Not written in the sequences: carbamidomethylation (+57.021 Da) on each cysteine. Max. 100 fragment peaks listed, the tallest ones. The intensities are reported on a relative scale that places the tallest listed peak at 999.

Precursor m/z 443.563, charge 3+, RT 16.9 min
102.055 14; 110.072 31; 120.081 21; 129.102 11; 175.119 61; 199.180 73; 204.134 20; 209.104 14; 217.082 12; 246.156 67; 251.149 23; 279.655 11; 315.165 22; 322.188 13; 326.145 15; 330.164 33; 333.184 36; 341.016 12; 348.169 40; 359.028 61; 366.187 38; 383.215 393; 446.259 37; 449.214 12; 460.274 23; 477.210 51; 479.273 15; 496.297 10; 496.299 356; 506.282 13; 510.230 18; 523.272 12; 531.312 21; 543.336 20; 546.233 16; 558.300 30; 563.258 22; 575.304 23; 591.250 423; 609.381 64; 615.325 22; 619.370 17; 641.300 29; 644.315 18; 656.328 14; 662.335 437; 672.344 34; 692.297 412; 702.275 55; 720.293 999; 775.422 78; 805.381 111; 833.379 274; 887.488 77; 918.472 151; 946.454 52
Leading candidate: (fo)-YRENELLHAR (good, 85%); or another sequence or form (speculative, 15%)
Formula: C57H89N19O18
Share of listed intensity explained: 73%
Cleavages seen: 8 of 9
Protein: Chlorophyll a-b binding protein, chloroplastic (lhcb5, Q9FEK6)
Location: 100-109
Measured neutral mass: 1327.667 Da
Residues whose order the peaks leave open: Y1-R2
Assigned peaks: b5 720.293, b4 591.250, a5 692.297, y3 383.215, y4 496.299, b6 833.379, a7 918.472, a6 805.381, y2 246.156, y5 609.381, y1 175.119, b7 946.454, b3 477.210, b2 348.169, y3-NH3 366.187, H immonium 110.072, int. LH 251.149, a4 563.258, y4-NH3 479.273, E immonium 102.055, int. HA 209.104, int. LHA 322.188, a3 449.214

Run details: organism=Chlamydomonas reinhardtii. Experimental condition: material: cells, membrane-enriched pellet; treatment: UV-B; time: 16 h; medium: High Salt Medium. Peptides were generated by digestion with trypsin. The peptides were measured on Q Exactive HF.